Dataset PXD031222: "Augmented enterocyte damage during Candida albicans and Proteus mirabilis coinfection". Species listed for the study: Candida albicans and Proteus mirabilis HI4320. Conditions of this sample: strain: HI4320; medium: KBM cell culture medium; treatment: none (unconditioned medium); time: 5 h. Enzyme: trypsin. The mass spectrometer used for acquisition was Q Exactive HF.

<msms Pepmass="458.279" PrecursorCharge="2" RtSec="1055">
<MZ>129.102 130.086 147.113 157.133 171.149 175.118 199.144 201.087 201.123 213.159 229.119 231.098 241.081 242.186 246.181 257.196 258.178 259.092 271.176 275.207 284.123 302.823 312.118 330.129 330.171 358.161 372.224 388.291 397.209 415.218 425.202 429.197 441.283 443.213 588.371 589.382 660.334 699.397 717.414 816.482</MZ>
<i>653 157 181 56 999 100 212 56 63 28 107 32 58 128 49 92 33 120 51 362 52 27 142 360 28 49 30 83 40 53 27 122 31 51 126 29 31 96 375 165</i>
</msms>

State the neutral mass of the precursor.
The calculation (m/z − 1.00728) × 2 returns 914.543 Da.

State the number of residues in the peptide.
A total of 8 residues.

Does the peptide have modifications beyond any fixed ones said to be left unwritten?
None.

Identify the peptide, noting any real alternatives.
VVEEAIKK (confidence 99%)

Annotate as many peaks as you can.
a2: 171.149
y1-H2O: 129.102
y6: 717.414
y2: 275.207
int. EEA: 330.129
b2: 199.144
y1: 147.113
y7: 816.482
y1-NH3: 130.086
int. EEA-H2O: 312.118
int. IK: 242.186
y5: 588.371
int. VEEA: 429.197
int. EE: 259.092
int. VE: 229.119
y6-H2O: 699.397
y2-H2O: 257.196
y3: 388.291
int. VE-CO: 201.123
int. EE-H2O: 241.081
int. EA: 201.087
int. EEAI: 443.213
int. VEE: 358.161
y2-NH3: 258.178
int. EE-CO: 231.098

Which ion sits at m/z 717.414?
That's y6 at m/z 717.414, in other words the last 6 residues (EEAIKK), charge 1+.